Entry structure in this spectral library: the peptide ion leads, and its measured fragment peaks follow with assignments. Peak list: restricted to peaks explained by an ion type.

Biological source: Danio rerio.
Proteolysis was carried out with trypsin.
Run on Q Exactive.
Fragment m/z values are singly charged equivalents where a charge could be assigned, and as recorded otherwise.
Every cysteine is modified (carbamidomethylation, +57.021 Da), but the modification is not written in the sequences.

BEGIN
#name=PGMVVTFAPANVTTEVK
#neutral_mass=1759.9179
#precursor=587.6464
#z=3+
        m/z  intensidad  asignación
===================================
    102.055           6  immonium E
    104.053           5  immonium M
    120.081          97  immonium F
    129.102          16      y1-H2O
    130.086           9      y1-NH3
    141.102          20 internal AP-CO
    147.113          15          y1
    155.081          12          b2
    169.097          21 internal AP
    201.123           8 internal VT
    246.181          16          y2
    283.142          29 internal PAN
    286.117          14          b3
    382.208           5 internal PANV
    385.189          35          b4
    456.265           3          a5
    476.272          10          y4
    484.260          22          b5
    515.281           3       y10^2
    567.294          31      b6-H2O
    577.319          20          y5
    585.307          19          b6
    676.387           6          y6
    714.365           7      b7-H2O
    732.371           5          b7
    790.427          22          y7
    803.402           4          b8
    861.470          12          y8
    941.495           7      y9-NH3
    958.518         100          y9
END
ID confidence: 99%